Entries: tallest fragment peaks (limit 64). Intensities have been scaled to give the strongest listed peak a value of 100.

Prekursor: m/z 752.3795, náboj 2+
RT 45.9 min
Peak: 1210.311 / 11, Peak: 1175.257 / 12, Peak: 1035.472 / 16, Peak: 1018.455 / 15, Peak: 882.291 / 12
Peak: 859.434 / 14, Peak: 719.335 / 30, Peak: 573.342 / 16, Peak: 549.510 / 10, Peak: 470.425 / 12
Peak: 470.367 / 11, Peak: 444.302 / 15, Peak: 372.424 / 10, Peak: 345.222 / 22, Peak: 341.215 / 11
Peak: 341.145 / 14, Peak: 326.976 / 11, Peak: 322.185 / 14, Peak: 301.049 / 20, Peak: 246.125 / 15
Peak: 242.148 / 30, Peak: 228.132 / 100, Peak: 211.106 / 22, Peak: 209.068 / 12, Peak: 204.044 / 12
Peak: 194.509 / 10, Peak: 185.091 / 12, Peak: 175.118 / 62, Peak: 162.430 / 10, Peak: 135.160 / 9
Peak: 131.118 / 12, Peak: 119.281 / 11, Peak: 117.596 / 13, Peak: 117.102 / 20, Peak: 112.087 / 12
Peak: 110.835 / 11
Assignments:
112.087: immonium R-NH3
175.118: y1
211.106: b2-NH3
228.132: b2
341.215: b3
444.302: y3
573.342: y4
1018.455: y8-NH3
1035.472: y8
Best match: VQIQSMEDEIRR, probability 99%
Modifications: none
Theoretical neutral mass: 1502.7511 Da
Mass error: -4.4 ppm
Matched intensity: 41%
Cleavages seen: 6 of 11
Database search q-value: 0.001
Source protein: Proteasome-associated ATPase (arc, A0A0K2GG68)
Position in protein: 48-59
Taxon: Nitrospira moscoviensis
Observed mass: 1502.744 Da
Order taken from the database: V1-Q2, S5-D8, I10-R11

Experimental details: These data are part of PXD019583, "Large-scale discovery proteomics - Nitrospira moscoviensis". Sample from Nitrospira moscoviensis. Sample conditions: run type: fraction series; strain: M-1; genome: NZ_CP011801.1; material: cells; medium: NOB mineral salts medium with nitrite; setting: membrane bioreactor, steady state; extract: soluble protein fraction, high pH reversed-phase fractionated; fraction: high pH fraction 2. Protease: trypsin. Spectra were acquired on Q Exactive.